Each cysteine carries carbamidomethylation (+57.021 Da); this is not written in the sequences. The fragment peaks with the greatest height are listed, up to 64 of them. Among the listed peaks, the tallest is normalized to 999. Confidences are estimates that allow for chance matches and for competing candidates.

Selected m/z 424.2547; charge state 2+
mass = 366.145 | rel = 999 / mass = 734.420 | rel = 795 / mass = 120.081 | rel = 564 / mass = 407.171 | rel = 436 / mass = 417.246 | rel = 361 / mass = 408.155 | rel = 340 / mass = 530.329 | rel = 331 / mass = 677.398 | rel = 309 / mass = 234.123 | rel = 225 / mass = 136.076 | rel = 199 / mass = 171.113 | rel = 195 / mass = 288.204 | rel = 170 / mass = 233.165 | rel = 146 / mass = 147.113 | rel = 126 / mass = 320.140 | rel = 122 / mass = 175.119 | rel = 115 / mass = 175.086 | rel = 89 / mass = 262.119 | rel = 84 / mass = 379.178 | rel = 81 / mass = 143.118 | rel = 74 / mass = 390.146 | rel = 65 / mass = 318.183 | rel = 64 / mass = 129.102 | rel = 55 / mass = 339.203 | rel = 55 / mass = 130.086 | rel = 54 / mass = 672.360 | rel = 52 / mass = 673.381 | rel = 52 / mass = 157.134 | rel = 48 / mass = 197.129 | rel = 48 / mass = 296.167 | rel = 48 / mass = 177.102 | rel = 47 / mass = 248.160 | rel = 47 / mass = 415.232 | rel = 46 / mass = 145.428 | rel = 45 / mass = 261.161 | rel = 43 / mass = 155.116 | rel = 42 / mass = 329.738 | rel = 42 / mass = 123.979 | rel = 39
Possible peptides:
1. LGFIEIR | 0.99
Mods: none
Calculated mass: 846.4963 Da
Precursor error: -1.8 ppm
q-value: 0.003
Source protein: Putative RNA-binding protein Luc7-like 2 (LUC7L2, Q9Y383)
Position in protein: 216-222
Matched peaks: y1+ +R = 175.12 | y2+ +I = 288.20 | y3+ +E = 417.25 | y4+ +I = 530.33 | y5+ +F = 677.40 | y5++ = 339.20 | y6+ +G = 734.42 | b2+ +LG = 171.11 | b3+ +F = 318.18 | a2+ = 143.12 | int(FI-CO) = 233.17 | int(FI) = 261.16 | immonium F = 120.08

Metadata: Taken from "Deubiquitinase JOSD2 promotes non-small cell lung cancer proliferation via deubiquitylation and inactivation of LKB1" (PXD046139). The sample was obtained from Homo sapiens. Recorded for this sample: material: cell lysate affinity pull-down. Digest: trypsin. The instrument was Q Exactive Plus, and the fragmentation method was HCD.